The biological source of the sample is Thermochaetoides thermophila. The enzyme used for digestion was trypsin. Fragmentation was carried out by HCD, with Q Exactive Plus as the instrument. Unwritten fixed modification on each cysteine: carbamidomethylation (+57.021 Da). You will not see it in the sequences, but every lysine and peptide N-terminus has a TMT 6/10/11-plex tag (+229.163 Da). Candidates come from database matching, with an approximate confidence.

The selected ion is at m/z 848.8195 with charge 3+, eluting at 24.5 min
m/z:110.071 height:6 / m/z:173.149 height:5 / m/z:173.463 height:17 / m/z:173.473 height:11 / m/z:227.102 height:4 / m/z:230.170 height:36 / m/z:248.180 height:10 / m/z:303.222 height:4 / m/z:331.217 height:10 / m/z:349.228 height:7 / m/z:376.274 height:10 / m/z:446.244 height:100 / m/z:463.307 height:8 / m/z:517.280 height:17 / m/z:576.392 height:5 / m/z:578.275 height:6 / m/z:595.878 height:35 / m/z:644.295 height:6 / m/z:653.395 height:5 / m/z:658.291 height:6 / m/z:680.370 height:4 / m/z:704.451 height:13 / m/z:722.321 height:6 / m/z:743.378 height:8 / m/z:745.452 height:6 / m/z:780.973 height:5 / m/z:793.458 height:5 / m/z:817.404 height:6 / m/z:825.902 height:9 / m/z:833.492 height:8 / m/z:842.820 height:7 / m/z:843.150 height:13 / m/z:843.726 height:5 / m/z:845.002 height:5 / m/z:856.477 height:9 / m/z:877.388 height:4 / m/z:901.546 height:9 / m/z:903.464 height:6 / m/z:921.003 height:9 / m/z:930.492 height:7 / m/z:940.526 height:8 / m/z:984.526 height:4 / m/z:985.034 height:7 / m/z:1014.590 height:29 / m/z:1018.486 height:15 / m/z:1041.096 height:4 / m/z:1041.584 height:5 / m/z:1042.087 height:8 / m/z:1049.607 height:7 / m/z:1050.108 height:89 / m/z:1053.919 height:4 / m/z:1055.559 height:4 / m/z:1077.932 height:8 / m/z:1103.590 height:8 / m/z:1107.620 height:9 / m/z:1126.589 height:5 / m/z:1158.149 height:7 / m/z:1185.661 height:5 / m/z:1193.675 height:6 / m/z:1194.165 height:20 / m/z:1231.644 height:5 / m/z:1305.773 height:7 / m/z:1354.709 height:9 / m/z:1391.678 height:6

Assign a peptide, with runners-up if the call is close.
TN(+0.98)APEIQAAIDKEGAISK (almost certain)

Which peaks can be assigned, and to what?
mz,ion
227.10,internal PE
230.17,tag ion
303.22,a1
331.22,b1
376.27,y1
446.24,b2
463.31,y2
517.28,b3
576.39,y3
595.88,y7^2
653.40,y8^2
704.45,y5
743.38,b5
745.45,y10^2
780.97,y11^2
833.49,y6
842.82,precursor-18^3
843.15,precursor-17^3
845.00,y12^2
901.55,y13^2
921.00,b13^2
984.53,b7
985.03,b15^2
1014.59,y15^2
1041.10,y16-18^2
1041.58,b16^2
1042.09,b16^2 M+1
1050.11,y16^2
1055.56,b8
1107.62,y17^2
1126.59,b9
1305.77,y8
1354.71,b11

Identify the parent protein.
ATP synthase subunit alpha (CTHT_0073120, G0SHR7, Chaetomium thermophilum), residues 515 to 532.

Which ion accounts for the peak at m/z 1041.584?
Identity of m/z 1041.584: b16^2 - the first 16 residues (TNAPEIQAAIDKEGAI), charge 2+.

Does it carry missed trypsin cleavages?
The enzyme failed to cut after K12, giving a count of 1.

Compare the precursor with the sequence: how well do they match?
A theoretical m/z of 848.8211 puts the error at -1.9 ppm.